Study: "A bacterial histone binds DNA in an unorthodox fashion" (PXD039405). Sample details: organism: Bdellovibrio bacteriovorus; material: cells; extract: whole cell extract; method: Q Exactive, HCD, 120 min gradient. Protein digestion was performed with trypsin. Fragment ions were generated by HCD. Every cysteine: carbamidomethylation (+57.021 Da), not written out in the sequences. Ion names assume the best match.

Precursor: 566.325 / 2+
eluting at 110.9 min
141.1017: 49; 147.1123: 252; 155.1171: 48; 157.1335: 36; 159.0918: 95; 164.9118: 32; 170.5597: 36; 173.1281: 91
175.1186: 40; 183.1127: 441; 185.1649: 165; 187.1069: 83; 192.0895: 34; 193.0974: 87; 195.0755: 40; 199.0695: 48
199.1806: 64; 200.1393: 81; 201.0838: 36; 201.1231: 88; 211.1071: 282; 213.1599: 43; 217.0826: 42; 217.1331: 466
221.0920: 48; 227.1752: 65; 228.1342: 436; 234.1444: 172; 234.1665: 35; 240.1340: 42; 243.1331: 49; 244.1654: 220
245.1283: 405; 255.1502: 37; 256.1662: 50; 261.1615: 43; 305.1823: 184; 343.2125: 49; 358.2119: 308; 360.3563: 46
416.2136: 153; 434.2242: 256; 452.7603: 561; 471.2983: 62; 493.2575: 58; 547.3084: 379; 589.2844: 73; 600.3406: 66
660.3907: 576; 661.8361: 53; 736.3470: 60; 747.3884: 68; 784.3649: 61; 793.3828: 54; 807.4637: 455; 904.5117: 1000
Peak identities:
- y1, 147.1123
- internal LL-CO, 199.1806
- a2, 200.1393
- b2-NH3, 211.1071
- internal PF-CO, 217.1331
- internal LL, 227.1752
- b2, 228.1342
- y2, 234.1444
- internal LE, 243.1331
- internal PF, 245.1283
- internal FL, 261.1615
- y3, 305.1823
- internal PFL, 358.2119
- y4-H2O, 416.2136
- y4, 434.2242
- y8 2+, 452.7603
- internal PFLL, 471.2983
- y5, 547.3084
- internal PFLLE, 600.3406
- y6, 660.3907
- y7, 807.4637
- y8, 904.5117
Candidate peptides:
1. INPFLLEASK (confidence 50%)
2. LNPFLLEASK (confidence 50%)
Mass alone cannot separate the I and L versions.
Neutral mass: 1130.635 Da